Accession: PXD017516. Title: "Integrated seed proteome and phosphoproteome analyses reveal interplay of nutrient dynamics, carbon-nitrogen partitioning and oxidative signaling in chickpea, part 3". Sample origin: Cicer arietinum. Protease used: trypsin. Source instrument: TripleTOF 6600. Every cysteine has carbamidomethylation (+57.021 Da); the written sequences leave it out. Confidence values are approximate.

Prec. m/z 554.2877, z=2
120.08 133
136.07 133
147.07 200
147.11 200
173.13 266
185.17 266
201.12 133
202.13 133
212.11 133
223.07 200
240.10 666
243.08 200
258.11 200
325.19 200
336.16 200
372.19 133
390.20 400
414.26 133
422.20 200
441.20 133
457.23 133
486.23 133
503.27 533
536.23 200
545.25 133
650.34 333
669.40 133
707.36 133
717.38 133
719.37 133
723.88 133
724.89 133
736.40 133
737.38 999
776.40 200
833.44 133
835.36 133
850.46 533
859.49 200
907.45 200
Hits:
- EQLSFLNEK	99%
Modifications: none
Elemental formula: C49H78N12O17
Error: +0.1 ppm
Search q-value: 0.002
Protein: Phosphoacetylglucosamine mutase (LOC101497578, A0A1S2YY20)
Location: 322-330
Protein's organism: Cicer arietinum
Annotated peaks:
120.08 133 unassigned
136.07 133 unassigned
147.07 200 unassigned
147.11 200 y1
173.13 266 LS-CO internal
185.17 266 unassigned
201.12 133 LS internal
202.13 133 unassigned
212.11 133 unassigned
223.07 200 unassigned
240.10 666 b2-H2O
243.08 200 unassigned
258.11 200 b2
325.19 200 unassigned
336.16 200 unassigned
372.19 133 y3-H2O
390.20 400 y3
414.26 133 unassigned
422.20 200 unassigned
441.20 133 b4-NH3
457.23 133 unassigned
486.23 133 unassigned
503.27 533 y4
536.23 200 unassigned
545.25 133 unassigned
650.34 333 y5
669.40 133 unassigned
707.36 133 unassigned
717.38 133 unassigned
719.37 133 y6-H2O
723.88 133 unassigned
724.89 133 unassigned
736.40 133 unassigned
737.38 999 y6
776.40 200 unassigned
833.44 133 y7-NH3
835.36 133 unassigned
850.46 533 y7
859.49 200 unassigned
907.45 200 unassigned